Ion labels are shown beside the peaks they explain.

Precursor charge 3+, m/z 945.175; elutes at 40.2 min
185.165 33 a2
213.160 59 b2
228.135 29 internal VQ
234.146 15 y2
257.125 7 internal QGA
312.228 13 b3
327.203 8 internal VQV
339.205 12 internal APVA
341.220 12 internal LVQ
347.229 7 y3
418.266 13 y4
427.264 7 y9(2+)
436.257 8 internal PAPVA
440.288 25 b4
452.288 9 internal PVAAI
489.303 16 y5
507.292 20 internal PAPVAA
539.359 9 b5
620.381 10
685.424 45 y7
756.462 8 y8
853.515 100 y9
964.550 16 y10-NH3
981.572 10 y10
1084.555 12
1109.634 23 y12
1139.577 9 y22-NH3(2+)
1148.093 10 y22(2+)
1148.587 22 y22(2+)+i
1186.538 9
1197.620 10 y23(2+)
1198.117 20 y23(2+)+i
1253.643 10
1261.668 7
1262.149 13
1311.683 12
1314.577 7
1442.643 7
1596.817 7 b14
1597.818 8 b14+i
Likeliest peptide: VLVQVQEEERESGLQGAQPAPVAAISK
Posterior probability: 99%
Not ruled out: n/a
Intensity explained: 87%; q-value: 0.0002; Measured neutral mass: 2832.503 Da; Stretches of unproven order: V1-L2, Q6-L14, G16-A17, P21-V22, S26-K27

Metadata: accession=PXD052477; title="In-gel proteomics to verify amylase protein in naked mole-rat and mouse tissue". Organisms in this study: Mus musculus and Heterocephalus glaber. Sample details: extract: in-gel tryptic digest. Enzyme: trypsin. Run on Orbitrap Exploris 480, fragmented with HCD.